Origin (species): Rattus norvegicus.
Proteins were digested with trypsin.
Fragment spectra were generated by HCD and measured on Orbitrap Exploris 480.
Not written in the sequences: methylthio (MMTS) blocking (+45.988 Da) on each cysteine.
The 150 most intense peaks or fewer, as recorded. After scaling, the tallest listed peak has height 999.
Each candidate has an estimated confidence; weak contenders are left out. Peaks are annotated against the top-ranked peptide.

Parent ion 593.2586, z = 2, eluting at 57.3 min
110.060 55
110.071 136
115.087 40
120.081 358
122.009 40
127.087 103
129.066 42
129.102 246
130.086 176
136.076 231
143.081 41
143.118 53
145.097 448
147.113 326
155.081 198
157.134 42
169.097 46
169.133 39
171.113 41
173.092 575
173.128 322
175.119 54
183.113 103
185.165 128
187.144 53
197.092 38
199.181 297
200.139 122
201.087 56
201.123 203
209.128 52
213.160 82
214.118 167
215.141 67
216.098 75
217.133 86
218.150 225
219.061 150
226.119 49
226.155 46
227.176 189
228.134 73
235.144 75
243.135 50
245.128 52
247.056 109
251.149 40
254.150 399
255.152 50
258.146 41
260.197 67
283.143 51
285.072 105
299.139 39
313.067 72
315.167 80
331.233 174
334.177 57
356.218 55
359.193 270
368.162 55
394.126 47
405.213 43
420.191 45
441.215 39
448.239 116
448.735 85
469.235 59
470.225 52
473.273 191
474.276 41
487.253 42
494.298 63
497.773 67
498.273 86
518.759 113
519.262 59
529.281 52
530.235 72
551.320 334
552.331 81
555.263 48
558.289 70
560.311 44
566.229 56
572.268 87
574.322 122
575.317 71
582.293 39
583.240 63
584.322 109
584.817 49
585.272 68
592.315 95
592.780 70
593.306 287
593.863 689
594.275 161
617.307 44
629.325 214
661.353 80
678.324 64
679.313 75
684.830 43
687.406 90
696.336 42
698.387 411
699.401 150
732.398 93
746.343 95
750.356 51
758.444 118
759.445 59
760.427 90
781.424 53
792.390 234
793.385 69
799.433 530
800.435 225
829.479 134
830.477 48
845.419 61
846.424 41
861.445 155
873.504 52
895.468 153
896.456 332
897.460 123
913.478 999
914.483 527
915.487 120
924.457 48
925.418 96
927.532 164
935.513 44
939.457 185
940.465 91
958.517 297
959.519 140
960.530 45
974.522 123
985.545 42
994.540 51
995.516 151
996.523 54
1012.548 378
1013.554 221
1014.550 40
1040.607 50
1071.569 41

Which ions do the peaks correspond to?
  147.113 y1 +K
  359.193 y3 +PD
  487.253 y4 +Q
  558.289 y5 +A
  629.325 y6 +A
  315.167 y6 2+
  792.390 y7 +Y
  939.457 y8 +F
  518.759 y9 2+ +P
  247.056 b2 +CP
  394.126 b3 +F
  129.102 y1-H2O
  130.086 y1-NH3
  122.009 a1
  219.061 a2
  120.081 F immonium
  136.076 Y immonium
  519.262 y9 2+ isotope
  940.465 y8 isotope

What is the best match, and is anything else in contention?
CPFYAAQPDK - 99%
Looks chimeric with: ATVNTFGYIAK, charge 2, m/z 592.82; its peaks: b2 173.092, y2 218.150, y3 331.233, y4 494.298, y5 551.320, y6 698.387, y7 799.433, y8 913.478, y9 1012.548